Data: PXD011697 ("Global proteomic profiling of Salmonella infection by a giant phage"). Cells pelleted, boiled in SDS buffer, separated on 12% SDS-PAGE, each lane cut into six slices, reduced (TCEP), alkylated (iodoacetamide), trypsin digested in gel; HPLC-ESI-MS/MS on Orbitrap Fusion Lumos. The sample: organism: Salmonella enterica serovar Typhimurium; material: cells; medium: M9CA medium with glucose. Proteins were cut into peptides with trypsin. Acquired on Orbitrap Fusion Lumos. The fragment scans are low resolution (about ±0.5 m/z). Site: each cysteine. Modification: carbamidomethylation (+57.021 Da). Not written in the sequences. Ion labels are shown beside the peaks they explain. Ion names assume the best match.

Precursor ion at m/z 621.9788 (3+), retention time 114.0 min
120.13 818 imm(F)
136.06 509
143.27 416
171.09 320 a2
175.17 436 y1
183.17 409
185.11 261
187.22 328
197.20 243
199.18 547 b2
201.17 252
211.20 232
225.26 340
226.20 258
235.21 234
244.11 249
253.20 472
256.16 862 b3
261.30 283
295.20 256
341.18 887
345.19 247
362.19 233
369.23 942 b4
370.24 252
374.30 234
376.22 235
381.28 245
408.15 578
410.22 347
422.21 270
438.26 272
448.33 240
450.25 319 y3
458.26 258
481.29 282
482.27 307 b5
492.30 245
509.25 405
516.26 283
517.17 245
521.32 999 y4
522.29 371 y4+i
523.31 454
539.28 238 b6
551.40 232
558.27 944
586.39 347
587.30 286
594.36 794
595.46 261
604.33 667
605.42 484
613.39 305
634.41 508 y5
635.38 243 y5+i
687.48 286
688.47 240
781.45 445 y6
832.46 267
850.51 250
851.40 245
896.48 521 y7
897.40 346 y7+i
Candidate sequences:
1. [Delta:H(2)C(2)]-DGGIIGEATQDFIAQFR - fairly confident
Modified residues: an acetaldehyde adduct on the N-terminus
Calculated monoisotopic mass: 1862.9163 Da
Precursor error: -0.9 ppm
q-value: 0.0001
Neutral mass: 1862.915 Da